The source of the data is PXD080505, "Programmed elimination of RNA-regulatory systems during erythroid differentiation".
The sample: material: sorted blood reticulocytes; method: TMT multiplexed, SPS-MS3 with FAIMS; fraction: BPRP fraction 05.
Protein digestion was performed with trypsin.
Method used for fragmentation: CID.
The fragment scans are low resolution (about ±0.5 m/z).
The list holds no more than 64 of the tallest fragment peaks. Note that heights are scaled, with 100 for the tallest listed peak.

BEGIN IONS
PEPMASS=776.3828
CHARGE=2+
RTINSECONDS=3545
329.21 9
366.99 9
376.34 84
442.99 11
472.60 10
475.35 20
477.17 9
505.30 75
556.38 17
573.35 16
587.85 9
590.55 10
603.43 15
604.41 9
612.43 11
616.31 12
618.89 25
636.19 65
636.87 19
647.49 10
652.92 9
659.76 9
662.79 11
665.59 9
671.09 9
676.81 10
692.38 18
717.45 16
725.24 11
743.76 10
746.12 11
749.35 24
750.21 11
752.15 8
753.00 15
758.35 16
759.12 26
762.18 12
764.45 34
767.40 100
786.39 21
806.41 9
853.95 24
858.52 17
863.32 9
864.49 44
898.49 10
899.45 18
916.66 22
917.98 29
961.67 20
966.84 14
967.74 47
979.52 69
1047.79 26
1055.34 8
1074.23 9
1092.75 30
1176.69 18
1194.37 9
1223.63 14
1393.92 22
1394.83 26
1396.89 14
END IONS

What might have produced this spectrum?
* QAEMLDDLMEK(+229.16)	0.99

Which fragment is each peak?
329.21 b3
376.34 y1
505.30 y2
556.38 b5-NH3
573.35 b5
612.43 y8 2+
636.19 y3
749.35 y4
750.21 y4 M+1
767.40 p-H2O 2+
786.39 b7-NH3
864.49 y5
898.49 b8-H2O
899.45 b8-NH3
979.52 y6
1092.75 y7
1176.69 b10
1223.63 y8

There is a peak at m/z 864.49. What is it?
The ion y5 gives the peak at m/z 864.49; it corresponds to the last 5 residues (DLMEK), charge 1+.

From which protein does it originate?
Adenylate kinase 2, mitochondrial (AK2, P54819, Homo sapiens), residues 107 to 117; the same sequence is also encoded elsewhere (other genes: 1).

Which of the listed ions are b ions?
b3, b5 and b10.

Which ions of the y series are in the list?
y1, y2, y3, y4, y5, y6, y7 and y8.